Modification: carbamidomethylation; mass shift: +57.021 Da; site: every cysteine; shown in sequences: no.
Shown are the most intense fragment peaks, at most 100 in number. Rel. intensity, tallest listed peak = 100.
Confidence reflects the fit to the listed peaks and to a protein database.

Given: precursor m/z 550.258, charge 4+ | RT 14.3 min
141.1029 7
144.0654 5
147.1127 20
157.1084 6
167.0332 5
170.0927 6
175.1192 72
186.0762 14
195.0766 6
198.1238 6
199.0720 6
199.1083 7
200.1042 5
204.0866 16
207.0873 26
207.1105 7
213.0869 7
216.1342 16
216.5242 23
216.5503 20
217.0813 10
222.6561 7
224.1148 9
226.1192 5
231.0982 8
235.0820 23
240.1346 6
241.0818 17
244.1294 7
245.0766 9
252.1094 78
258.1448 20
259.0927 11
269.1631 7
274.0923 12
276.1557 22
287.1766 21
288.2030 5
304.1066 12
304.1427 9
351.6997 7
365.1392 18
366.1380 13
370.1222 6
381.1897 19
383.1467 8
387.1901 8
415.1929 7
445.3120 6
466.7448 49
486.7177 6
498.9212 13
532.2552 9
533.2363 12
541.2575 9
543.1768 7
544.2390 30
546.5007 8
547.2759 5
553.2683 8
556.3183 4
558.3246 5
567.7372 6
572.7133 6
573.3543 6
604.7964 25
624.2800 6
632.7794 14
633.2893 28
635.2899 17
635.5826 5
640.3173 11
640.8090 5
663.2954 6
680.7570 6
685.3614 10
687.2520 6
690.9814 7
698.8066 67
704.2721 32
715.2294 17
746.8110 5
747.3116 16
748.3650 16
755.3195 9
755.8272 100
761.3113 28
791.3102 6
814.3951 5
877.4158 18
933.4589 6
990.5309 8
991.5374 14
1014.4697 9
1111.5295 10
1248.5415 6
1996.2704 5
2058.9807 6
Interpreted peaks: 147.11 [y1+] | 216.13 [a2+] | 226.12 [b2-H2O+] | 244.13 [b2+] | 258.14 [y2-H2O+] | 276.16 [y2+] | 387.19 [y3-H2O+] | 486.72 [b9-H2O++] | 498.92 [y13+++] | 544.24 [b10++] | 604.80 [y10++] | 635.29 [y5+] | 640.32 [y11++] | 687.25 [b6-NH3+] | 704.27 [b6+] | 748.37 [y6+] | 791.31 [b7+] | 877.42 [y7+] | 1014.47 [y8+] | 1111.53 [y9+]
ID: KDEESDSKAPPHELTEEEK
Probability: 99%
Chemical formula: C91H144N24O39
Monoisotopic mass: 2197.0023 Da
Matched intensity: 21%
Bond coverage: 12 of 18
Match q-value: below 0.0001
Precursor neutral mass: 2197.003 Da
Order not fixed by the main ion series: K1-D2, E3-D6, T15-E17

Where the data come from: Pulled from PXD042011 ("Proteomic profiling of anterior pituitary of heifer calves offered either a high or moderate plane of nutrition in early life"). The sample derives from Bos taurus. The sample: material: anterior pituitary; time: 21 weeks of age. The protease used was trypsin. Note that the data were acquired on Q Exactive HF with HCD fragmentation.